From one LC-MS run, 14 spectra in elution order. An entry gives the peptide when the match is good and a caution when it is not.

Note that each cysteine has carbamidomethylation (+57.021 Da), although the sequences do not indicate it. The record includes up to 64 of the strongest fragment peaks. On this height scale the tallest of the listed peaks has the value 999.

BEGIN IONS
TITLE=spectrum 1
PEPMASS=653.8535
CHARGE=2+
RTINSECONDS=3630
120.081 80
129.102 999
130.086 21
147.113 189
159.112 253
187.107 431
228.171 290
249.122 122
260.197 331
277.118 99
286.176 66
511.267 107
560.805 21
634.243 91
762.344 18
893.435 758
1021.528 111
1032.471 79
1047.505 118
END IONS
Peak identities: y(1) +K = 147.113, y(2) +I = 260.197, y(8) = 893.435, y(9) +K = 1021.528, y(9)^2+ = 511.267, y(10)^2+ +V = 560.805, b(2) +SV = 187.107, b(3) +V = 286.176, b(10) = 1047.505, y(1)-H2O = 129.102, y(1)-NH3 = 130.086, a(2) = 159.112, int. VK = 228.171, int. PNSYGD = 634.243
Peptide candidates:
1. SVVKPNSYGDIK (probable)
Modifications: none; Intensity explained: 90%; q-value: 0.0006; Stretches of unproven order: S1-V2, P5-D10

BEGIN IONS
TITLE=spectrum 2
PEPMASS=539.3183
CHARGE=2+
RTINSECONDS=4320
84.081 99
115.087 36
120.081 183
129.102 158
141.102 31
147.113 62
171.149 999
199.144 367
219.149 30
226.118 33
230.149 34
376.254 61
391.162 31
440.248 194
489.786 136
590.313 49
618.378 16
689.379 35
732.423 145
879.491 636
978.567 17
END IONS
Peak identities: y(1) +K = 147.113, y(3) +TK = 376.254, y(5) +EI = 618.378, y(6) +N = 732.423, y(7) +F = 879.491, y(7)^2+ = 440.248, y(8) +V = 978.567, y(8)^2+ = 489.786, b(2) +VV = 199.144, y(1)-H2O = 129.102, a(2) = 171.149, int. TK = 230.149, int. FNE = 391.162, imm K-NH3 = 84.081, imm F = 120.081
Peptide candidates:
1. VVFNEITKK (confident)
Modifications: none; Intensity explained: 94%; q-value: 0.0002; Stretches of unproven order: E5-I6, T7-K8

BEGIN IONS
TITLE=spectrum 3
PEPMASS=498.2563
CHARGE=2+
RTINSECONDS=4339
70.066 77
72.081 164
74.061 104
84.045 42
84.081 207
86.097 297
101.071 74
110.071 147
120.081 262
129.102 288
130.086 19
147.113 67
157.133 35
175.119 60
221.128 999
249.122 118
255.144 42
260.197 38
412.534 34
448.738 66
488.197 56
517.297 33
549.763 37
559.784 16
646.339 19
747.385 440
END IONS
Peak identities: y(1) +K = 147.113, y(2) +L = 260.197, y(4) +QE = 517.297, y(5) +E = 646.339, y(6) +T = 747.385, b(2) +TF = 249.122, y(1)-H2O = 129.102, y(1)-NH3 = 130.086, a(1) = 74.061, a(2) = 221.128, int. TEQE = 488.197, imm E-H2O = 84.045, imm K-NH3 = 84.081, imm L/I = 86.097, imm Q = 101.071, imm F = 120.081
Peptide candidates:
1. TFTEQELK (confident)
Modifications: none; Intensity explained: 82%; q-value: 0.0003; Stretches of unproven order: T1-F2, Q5-E6

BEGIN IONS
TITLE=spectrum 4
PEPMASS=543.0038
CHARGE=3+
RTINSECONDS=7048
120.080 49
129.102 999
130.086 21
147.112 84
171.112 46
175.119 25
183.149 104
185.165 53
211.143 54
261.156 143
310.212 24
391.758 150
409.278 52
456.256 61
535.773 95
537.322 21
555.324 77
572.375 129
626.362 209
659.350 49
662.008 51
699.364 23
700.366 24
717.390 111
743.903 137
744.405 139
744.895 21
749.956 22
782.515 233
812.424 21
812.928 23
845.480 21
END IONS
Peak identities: y(1) +K = 147.112, y(2) +N = 261.156, y(5) +VVI = 572.375, y(7) +PI = 782.515, y(7)^2+ = 391.758, y(14)^2+ = 749.956, b(7) = 717.390, b(8) +K = 845.480, y(1)-H2O = 129.102, y(1)-NH3 = 130.086, b(7)-NH3 = 700.366, prec-NH3^3+ = 537.322, int. PIV = 310.212, int. PIVV = 409.278, imm F = 120.080
Peptide candidates:
1. KAFEAGLKPIVVINK (probable)
Modifications: none; Intensity explained: 64%; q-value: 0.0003; Stretches of unproven order: A2-L7, P9-I10, V11-I13

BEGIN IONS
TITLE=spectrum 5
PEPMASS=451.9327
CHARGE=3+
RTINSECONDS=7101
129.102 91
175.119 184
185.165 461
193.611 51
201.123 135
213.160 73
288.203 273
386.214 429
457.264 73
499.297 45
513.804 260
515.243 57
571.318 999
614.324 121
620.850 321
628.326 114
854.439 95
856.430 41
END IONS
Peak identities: y(1) +R = 175.119, y(2) +I = 288.203, y(8)^2+ = 457.264, y(9)^2+ +L = 513.804, y(10)^2+ +D = 571.318, y(11)^2+ +V = 620.850, b(2) +LV = 213.160, a(2) = 185.165, int. LS = 201.123
Peptide candidates:
1. LVDLSGPRVEIR (confident)
Modifications: none; Intensity explained: 73%; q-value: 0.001; Stretches of unproven order: S5-E10

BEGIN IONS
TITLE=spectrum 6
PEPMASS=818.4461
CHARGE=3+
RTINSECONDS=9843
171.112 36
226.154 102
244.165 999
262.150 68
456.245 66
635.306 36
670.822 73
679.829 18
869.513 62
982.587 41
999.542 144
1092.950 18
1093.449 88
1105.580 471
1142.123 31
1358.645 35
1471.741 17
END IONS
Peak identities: y(2) +PK = 244.165, y(4) +PD = 456.245, y(8) = 869.513, y(9) +I = 982.587, y(22)^2+ = 1142.123, b(2) +VA = 171.112, b(14) = 1358.645, b(14)^2+ = 679.829, b(15) +I = 1471.741, b(20)^2+ = 999.542, b(22)^2+ +PD = 1105.580, y(2)-H2O = 226.154, b(13)-H2O^2+ = 635.306, b(14)-H2O^2+ = 670.822
Peptide candidates:
1. VATTGDDAREGLTAIISVKVPDPK (probable)
Modifications: none; Intensity explained: 92%; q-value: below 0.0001; Stretches of unproven order: V1-A2, T3-A14, S17-V20, P21-D22, P23-K24

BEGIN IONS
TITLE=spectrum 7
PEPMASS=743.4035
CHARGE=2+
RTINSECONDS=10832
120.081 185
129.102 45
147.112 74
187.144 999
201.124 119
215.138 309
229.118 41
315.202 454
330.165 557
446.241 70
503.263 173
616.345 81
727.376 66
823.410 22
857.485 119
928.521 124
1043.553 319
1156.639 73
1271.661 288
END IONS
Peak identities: y(1) +K = 147.112, y(3) +PA = 315.202, y(4) +M = 446.241, y(5) +G = 503.263, y(6) +L = 616.345, y(8) +IQ = 857.485, y(9) +A = 928.521, y(10) +D = 1043.553, y(11) +I = 1156.639, y(12) +D = 1271.661, b(2) +TL = 215.138, b(3) +D = 330.165, y(1)-H2O = 129.102, y(2)-NH3 = 201.124, y(7)-NH3 = 727.376, a(2) = 187.144, int. LD = 229.118
Peptide candidates:
1. TLDIDAIQLGMPAK (confident)
Modifications: none; Intensity explained: 95%; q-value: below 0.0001; Stretches of unproven order: T1-L2, I7-Q8, P12-A13

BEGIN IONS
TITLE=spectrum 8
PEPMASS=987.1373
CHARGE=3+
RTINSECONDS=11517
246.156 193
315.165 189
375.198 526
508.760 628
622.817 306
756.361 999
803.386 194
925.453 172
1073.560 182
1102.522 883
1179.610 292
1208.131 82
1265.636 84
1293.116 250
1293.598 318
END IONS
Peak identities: y(2) +AR = 246.156, y(3) +E = 375.198, y(8)^2+ = 508.760, y(10)^2+ +LD = 622.817, y(19)^2+ = 1102.522, b(7) = 756.361, b(23)^2+ = 1293.116
Peptide candidates:
1. ADRLANDPAYAEELADLDQRIEDEAR (possible)

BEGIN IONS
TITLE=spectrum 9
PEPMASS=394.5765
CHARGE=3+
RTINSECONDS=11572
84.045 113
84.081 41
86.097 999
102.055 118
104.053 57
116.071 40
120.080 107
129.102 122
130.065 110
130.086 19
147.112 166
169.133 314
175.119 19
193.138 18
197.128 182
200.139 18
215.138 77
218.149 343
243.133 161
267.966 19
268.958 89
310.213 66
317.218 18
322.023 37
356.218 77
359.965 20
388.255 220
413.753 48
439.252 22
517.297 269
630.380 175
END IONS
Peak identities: y(1) +K = 147.112, y(2) +A = 218.149, y(3) +V = 317.218, y(4) +A = 388.255, y(5) +E = 517.297, y(6) +L = 630.380, y(8)^2+ +PV = 413.753, b(2) +EL = 243.133, b(3) +L = 356.218, y(1)-H2O = 129.102, y(1)-NH3 = 130.086, y(2)-H2O = 200.139, a(1) = 102.055, a(2) = 215.138, int. PV-CO = 169.133, int. PV = 197.128, int. LPV = 310.213, int. PVLE = 439.252, imm E-H2O = 84.045, imm K-NH3 = 84.081, imm L/I = 86.097
Peptide candidates:
1. ELLPVLEAVAK (confident)
Modifications: none; Intensity explained: 87%; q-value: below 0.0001; Stretches of unproven order: E1-L2, P4-V5

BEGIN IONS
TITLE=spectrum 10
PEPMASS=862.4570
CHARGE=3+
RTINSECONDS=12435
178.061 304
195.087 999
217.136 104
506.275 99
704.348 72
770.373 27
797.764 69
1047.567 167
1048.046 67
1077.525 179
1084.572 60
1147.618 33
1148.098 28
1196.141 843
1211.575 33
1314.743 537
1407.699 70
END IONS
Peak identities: y(4) = 506.275, y(12) = 1314.743, y(22)^2+ = 1147.618, y(23)^2+ +P = 1196.141, y(23)^3+ = 797.764, b(2) +GH = 195.087
Peptide candidates:
1. GHPSLSAQADGLHPAVLSLIDMTVR (possible)

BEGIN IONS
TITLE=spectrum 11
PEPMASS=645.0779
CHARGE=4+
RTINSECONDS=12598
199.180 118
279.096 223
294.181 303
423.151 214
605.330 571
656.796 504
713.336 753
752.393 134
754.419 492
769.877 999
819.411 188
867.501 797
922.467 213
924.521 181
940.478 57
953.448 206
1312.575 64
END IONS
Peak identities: y(2) +FK = 294.181, y(8) = 953.448, y(11) +NNM = 1312.575, y(11)^2+ = 656.796, y(12)^2+ +I = 713.336, y(13)^2+ +L = 769.877, y(14)^2+ +V = 819.411, b(5) = 605.330, b(6) +F = 752.393, b(8) +ST = 940.478, b(8)-H2O = 922.467
Peptide candidates:
1. KFDTLFSTVLINNMGKESEEFK (probable)
Modifications: none; Intensity explained: 66%; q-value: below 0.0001; Stretches of unproven order: K1-L5, S7-T8, N12-M14, G15-E20, F21-K22

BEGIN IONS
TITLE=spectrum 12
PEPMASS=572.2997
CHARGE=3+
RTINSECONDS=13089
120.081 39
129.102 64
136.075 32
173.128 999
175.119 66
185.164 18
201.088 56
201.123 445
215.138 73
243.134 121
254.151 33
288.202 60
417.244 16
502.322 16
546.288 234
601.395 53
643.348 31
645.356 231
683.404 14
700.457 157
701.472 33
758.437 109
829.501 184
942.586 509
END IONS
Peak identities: y(1) +R = 175.119, y(2) +L = 288.202, y(3) +E = 417.244, y(4) +E = 546.288, y(5) +V = 645.356, y(6) +L = 758.437, b(3)-H2O = 254.151
Peptide candidates:
1. GTLEAGVEAELVEELR (probable)
Modifications: none; Intensity explained: 21%; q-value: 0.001; Stretches of unproven order: G1-E10
Probable co-eluting peptide: TVLEVVELIK/2 at m/z 571.86, with b(2) = 201.123, y(4) = 502.322, y(5) = 601.395, y(6) = 700.457, y(7) = 829.501, y(8) = 942.586

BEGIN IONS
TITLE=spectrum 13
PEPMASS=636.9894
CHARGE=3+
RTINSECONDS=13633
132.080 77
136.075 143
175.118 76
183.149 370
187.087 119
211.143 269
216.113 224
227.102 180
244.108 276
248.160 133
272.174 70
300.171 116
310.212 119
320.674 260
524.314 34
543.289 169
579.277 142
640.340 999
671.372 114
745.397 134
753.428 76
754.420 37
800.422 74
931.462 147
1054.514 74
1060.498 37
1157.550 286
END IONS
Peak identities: y(2) +TK = 248.160, y(4) +YL = 524.314, y(5) +F = 671.372, y(6) +E = 800.422, y(7) +M = 931.462, y(8) +E = 1060.498, y(9) +P = 1157.550, y(9)^2+ = 579.277, b(2) +GW = 244.108, a(2) = 216.113, int. PIV = 310.212, imm Y = 136.075
Peptide candidates:
1. GWQPIVAPEMEFYLTK (confident)
Modifications: none; Intensity explained: 36%; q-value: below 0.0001; Stretches of unproven order: G1-W2, Q3-A7, Y13-L14, T15-K16

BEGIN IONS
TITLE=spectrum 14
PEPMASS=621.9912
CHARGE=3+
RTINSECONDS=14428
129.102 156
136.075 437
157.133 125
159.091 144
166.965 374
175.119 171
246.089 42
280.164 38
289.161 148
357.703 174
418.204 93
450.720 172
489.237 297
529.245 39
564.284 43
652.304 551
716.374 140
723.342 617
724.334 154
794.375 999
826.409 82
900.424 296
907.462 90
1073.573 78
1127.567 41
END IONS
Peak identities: y(1) +R = 175.119, y(2) +N = 289.161, y(3) +E = 418.204, y(4) +A = 489.237, y(5) +Y = 652.304, y(6) +A = 723.342, y(7) +A = 794.375, y(8) +I = 907.462, b(2) +MN = 246.089, b(5)-H2O = 529.245, b(8)-H2O = 826.409, imm Y = 136.075
Peptide candidates:
1. MNTSLPLSLIAAYAENR (confident)
Modifications: none; Intensity explained: 65%; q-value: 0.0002; Stretches of unproven order: M1-N2, T3-L9

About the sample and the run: The sample was prepared from Pseudomonas putida KT2440. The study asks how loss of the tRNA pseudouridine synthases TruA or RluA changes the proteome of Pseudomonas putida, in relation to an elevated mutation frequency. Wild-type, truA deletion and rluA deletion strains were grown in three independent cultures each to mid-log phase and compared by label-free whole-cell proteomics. The sample: strain: PaW85 (KT2440 isogenic); material: whole cells; genotype: rluA deletion; medium: M9 glucose + casamino acids; time: mid-log phase. The enzyme used for digestion was trypsin. Instrument for these spectra: LTQ Orbitrap XL.